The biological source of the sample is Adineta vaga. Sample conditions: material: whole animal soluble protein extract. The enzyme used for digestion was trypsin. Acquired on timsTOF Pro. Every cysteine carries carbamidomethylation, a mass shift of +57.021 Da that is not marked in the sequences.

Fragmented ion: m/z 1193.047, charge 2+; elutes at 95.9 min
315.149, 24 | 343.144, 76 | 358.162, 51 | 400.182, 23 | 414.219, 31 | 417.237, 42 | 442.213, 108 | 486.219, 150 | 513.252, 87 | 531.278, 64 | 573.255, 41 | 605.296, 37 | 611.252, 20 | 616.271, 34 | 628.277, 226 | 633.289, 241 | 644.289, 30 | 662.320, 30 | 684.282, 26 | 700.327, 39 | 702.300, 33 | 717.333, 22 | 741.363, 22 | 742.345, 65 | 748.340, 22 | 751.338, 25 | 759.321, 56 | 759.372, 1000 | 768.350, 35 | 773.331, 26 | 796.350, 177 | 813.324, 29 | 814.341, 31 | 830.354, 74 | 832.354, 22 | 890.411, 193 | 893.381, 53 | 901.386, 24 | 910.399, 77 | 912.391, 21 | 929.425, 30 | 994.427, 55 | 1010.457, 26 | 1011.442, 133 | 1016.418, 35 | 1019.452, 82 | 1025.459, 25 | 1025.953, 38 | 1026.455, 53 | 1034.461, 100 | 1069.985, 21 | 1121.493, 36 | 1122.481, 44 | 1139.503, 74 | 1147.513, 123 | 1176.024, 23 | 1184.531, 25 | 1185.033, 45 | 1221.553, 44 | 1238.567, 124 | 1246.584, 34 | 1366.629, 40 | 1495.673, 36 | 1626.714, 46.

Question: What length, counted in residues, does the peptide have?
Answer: Length: 20 residues.

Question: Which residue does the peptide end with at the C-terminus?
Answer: That is leucine or isoleucine (L/I).

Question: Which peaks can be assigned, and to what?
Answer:
| m/z | ion |
|---|---|
| 759.37 | y7 |
| 633.29 | b5 |
| 628.28 | internal PMNVAD |
| 890.41 | y8 |
| 796.35 | b6 |
| 486.22 | b4 |
| 1011.44 | b8 |
| 1238.57 | b10 |
| 1147.51 | y10 |
| 442.21 | internal PMNV |
| 513.25 | internal PMNVA |
| 1019.45 | y9 |
| 910.40 | b7 |
| 343.14 | internal PMN |
| 1139.50 | b9 |
| 742.35 | y7-17 |
| 531.28 | y5 |
| 358.16 | b3 |
| 1626.71 | b13 |
| 1185.03 | precursor-17^2+i |
| 1221.55 | b10-17 |
| 1122.48 | b9-17 |
| 417.24 | y4 |
| 1366.63 | b11 |
| 605.30 | a5 |
| 1495.67 | b12 |
| 1121.49 | b9-18 |
| 1246.58 | y11 |
| 662.32 | y6 |
| 1184.53 | precursor-17^2 |
| 400.18 | internal NVAD |
| 741.36 | y7-18 |

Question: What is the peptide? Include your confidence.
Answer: DIEQFYNTQVQEMPMNVADL
Est. probability: 0.99
Lower-ranked matches: none

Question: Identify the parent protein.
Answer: RNA helicase (EDS130_LOCUS23447, A0A814TYV4, Adineta ricciae), residues 414 to 433 (not unique: other genes encoding it, 3).

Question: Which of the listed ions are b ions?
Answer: b3, b4, b5, b6, b7, b8, b9, b10, b11, b12 and b13.

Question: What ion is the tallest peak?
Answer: The peak at m/z 759.372 belongs to y7, i.e. the last 7 residues (PMNVADL), charge 1+.